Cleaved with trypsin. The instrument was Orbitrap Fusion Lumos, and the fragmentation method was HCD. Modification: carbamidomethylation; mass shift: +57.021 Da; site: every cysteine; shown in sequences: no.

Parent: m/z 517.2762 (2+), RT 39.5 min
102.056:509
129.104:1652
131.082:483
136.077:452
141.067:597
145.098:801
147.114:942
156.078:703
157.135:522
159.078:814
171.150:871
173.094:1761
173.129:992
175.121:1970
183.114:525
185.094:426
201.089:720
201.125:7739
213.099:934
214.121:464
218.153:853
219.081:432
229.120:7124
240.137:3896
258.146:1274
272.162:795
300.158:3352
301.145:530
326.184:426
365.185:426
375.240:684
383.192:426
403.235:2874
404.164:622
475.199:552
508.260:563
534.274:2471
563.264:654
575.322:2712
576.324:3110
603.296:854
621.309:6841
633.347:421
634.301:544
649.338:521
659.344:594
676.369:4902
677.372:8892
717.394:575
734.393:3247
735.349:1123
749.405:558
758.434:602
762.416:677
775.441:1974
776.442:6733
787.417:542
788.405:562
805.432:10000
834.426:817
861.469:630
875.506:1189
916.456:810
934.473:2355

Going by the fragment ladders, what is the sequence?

Precursor at m/z 517.2762 and 2+, hence neutral mass 1032.538 Da.

The y series goes from the C-terminus, and its starting value is water plus a proton (19.018):
y1 147.114: +128.096 = K
y2 218.153: +71.039 = A
y4 403.235: +185.082 = tentatively A + N, or G + Q, order unknown
y5 534.274: +131.039 = M
y6 621.309: +87.035 = S
y7 734.393: +113.084 = L/I
y8 805.432: +71.039 = A
y9 934.473: +129.041 = E
End of the y ladder to MH+: 99.07 = V

b series, N-terminal end first, starting from the mass of a proton (1.007):
b2 229.120: +228.113 = tentatively D + L/I, or E + V, or M + P, order unknown
b3 300.158: +71.038 = A

The steps fix VEALSM{185.082}AK, where a mass stands for residues that they leave open. L = Leu or Ile.

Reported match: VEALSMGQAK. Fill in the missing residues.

GQ weighs 185.080, for the gap of 185.082.
Total: 1032.527 Da calculated, 1032.538 Da from the precursor.

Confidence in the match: very high
Annotated peaks: E immonium 102.056, y1-18 129.104, y1 147.114, internal EA-28 173.094, internal EA 201.089, a2 201.125, y2 218.153, internal SM 219.081, b2 229.120, a3 272.162, b3 300.158, y4 403.235, internal SMGQ 404.164, y5 534.274, y6-18 603.296, y6 621.309, y7 734.393, y8-18 787.417, y8-17 788.405, y8 805.432, y9 934.473